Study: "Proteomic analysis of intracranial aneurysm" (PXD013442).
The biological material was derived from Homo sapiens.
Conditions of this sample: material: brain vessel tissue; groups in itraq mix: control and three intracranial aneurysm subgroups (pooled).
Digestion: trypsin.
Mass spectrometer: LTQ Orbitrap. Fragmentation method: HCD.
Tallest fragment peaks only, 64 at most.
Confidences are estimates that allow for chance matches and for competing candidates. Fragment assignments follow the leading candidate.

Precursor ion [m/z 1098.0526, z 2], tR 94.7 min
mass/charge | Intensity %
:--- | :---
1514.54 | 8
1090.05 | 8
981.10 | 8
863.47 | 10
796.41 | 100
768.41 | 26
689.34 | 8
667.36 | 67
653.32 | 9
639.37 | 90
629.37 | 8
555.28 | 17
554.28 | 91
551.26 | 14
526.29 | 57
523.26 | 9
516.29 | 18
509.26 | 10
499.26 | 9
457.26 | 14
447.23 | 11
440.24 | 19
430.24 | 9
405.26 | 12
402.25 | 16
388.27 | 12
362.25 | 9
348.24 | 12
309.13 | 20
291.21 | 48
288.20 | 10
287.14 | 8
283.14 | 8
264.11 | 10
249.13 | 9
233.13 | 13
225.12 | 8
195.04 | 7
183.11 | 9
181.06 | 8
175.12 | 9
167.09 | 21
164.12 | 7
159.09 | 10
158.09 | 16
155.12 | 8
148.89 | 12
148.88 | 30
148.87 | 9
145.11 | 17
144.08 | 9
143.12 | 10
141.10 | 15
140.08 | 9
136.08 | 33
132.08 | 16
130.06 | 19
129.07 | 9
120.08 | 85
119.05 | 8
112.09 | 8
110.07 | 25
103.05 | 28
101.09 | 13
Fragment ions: imm. H 110.07 | imm. R-NH3 112.09 | imm. F 120.08 | imm. Y 136.08 | whole tag 145.11 | y1-NH3 158.09 | y1 175.12 | y2 288.20 | int. H[Carbamidomethyl]N 309.13 | y3 402.25 | b2 440.24 | y4-NH3 499.26 | y4 516.29 | a3 526.29 | int. H[Carbamidomethyl]NLE 551.26 | b3 554.28 | y5 629.37 | a4 639.37 | b4 667.36 | a5 768.41 | b5 796.41 | y7 863.47
Rank 1: [iTRAQ4plex]-TH[Carbamidomethyl]NLEPYFESFINNLR 0.75; or anything else 0.25